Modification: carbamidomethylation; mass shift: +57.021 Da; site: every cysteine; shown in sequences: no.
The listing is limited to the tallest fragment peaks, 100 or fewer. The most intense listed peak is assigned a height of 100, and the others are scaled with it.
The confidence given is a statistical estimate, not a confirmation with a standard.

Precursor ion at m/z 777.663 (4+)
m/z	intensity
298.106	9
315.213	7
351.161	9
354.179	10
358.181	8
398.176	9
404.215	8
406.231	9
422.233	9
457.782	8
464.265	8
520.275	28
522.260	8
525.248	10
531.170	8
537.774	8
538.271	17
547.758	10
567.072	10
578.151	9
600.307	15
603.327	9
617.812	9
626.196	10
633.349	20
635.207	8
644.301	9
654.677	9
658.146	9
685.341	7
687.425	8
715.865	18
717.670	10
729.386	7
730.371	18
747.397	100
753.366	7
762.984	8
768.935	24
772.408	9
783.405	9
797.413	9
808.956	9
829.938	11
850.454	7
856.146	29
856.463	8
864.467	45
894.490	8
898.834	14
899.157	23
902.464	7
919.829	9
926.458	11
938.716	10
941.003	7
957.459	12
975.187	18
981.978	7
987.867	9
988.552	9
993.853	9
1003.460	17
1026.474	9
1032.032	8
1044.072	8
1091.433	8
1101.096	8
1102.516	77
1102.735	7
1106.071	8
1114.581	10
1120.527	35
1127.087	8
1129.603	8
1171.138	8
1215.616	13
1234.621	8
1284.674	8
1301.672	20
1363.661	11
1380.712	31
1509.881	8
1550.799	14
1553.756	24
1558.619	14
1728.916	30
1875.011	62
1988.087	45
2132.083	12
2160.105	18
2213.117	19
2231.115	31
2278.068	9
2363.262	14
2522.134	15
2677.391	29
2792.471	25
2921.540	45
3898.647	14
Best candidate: EGEVQNIHNVLFALNKPTDGAININTTGK
Confidence in the match: confident
Alternative assignments: none
Formula: C135H219N39O45 | Calculated mass: 3106.6047 Da | Share of listed intensity explained: 47% | Cleavages seen: 14 of 28 | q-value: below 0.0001 | Organism: Flavobacterium johnsoniae | Precursor neutral mass: 3106.623 Da
Fragment annotation:
298.11	b(3)-H2O
406.23	y(4)
422.23	y(8)-NH3++
464.27	int IHNV
520.28	y(5)
633.35	y(6)
729.39	y(7)-H2O
730.37	y(7)-NH3
747.40	y(7)
772.41	y(15)++
864.47	y(17)++
988.55	y(10)
1003.46	b(9)-H2O
1044.07	y(20)++
1101.10	y(21)++
1102.52	b(10)-H2O
1120.53	b(10)
1215.62	b(11)-H2O
1301.67	y(13)
1363.66	b(12)-NH3
1380.71	b(12)
1875.01	y(18)
1988.09	y(19)
2160.11	b(20)-NH3
2231.12	b(21)-NH3
2792.47	y(26)
2921.54	y(27)

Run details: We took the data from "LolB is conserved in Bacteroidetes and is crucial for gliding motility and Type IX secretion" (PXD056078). Species: Flavobacterium johnsoniae. The sample was digested using trypsin. MS used: timsTOF Pro.